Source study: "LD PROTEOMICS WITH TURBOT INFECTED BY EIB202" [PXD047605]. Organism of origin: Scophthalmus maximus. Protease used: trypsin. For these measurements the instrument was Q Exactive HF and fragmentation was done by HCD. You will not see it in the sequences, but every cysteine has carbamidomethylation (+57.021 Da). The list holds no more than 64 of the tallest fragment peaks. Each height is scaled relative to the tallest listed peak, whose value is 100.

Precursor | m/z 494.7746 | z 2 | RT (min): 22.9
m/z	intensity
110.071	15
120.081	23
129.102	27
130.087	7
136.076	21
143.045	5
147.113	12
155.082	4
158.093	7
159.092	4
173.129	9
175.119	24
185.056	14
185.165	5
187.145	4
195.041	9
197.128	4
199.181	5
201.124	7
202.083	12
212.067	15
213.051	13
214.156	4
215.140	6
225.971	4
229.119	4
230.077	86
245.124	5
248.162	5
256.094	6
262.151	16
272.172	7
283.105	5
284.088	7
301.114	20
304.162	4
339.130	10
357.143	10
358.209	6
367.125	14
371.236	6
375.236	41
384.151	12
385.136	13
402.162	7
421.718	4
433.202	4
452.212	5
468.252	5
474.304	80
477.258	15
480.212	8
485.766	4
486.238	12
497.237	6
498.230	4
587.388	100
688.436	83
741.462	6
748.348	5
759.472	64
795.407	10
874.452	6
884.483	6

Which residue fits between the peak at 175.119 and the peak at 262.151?
Taking the difference yields 87.032, in agreement with serine (S), residue mass 87.032.

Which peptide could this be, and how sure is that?
DNATLVLSR, 99%

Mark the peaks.
175.119 y1, 262.151 y2, 375.236 y3, 474.304 y4, 587.388 y5, 688.436 y6, 759.472 y7, 230.077 b2, 301.114 b3, 402.162 b4, 158.093 y1-NH3, 245.124 y2-NH3, 358.209 y3-NH3, 741.462 y7-H2O, 371.236 y7-H2O++, 212.067 b2-H2O, 213.051 b2-NH3, 283.105 b3-H2O, 284.088 b3-NH3, 384.151 b4-H2O, 385.136 b4-NH3, 497.237 b5-H2O, 202.083 a2, 485.766 parent-H2O++, 173.129 int LS-CO, 187.145 int TL-CO, 197.128 int TL-H2O, 201.124 int LS, 215.140 int TL

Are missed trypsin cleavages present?
None.

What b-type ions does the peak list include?
b2, b3 and b4.

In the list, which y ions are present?
y1, y2, y3, y4, y5, y6 and y7.